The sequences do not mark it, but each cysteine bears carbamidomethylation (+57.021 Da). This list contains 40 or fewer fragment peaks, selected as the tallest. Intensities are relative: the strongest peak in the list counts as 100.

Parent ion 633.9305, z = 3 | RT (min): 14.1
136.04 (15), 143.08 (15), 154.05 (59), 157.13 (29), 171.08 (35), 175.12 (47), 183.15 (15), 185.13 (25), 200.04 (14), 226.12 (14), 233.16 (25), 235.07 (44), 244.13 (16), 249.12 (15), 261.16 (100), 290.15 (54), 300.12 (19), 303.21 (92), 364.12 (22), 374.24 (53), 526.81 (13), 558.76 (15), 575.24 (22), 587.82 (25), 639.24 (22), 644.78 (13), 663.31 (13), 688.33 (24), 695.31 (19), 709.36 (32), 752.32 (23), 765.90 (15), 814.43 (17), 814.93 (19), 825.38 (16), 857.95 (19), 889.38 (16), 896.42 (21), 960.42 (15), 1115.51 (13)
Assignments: {"y1+ +R": 175.12, "y2+ +D": 290.15, "y5+ +SM[Oxidation]D": 639.24, "y6+ +L": 752.32, "y7+ +H": 889.38, "y8+ +A": 960.42, "y10++ +GV": 558.76, "y12++ +GD": 644.78, "y13++ +T": 695.31, "b2+ +SM[Oxidation]": 235.07, "b3+ +E": 364.12, "y5-CH4SO+": 575.24, "y6-CH4SO+": 688.33, "y7-CH4SO+": 825.38, "y8-CH4SO+": 896.42, "y13-CH4SO++": 663.31, "b2-CH4SO+": 171.08, "b3-CH4SO+": 300.12}
Best candidate: SM[Oxidation]EFTGDGVAHLSM[Oxidation]DDR
Chance of being right: 99%
Alternatives: nothing close
Mods: oxidation on M2 and oxidation on M14
Theoretical neutral mass: 1898.7775 Da
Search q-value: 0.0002
Protein match: 3-isopropylmalate dehydratase large subunit (leuC, A3DHI4)
Residues: 195-211
Measured neutral mass: 1898.770 Da

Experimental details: The sample: organism: SEM1b microbial consortium (Ruminiclostridium thermocellum, Coprothermobacter proteolyticus, Methanothermobacter thermautotrophicus and others); material: cells from culture; medium: spruce cellulose medium; time: 18 h. Enzyme used for proteolysis: trypsin. For these measurements the instrument was Q Exactive and fragmentation was done by HCD.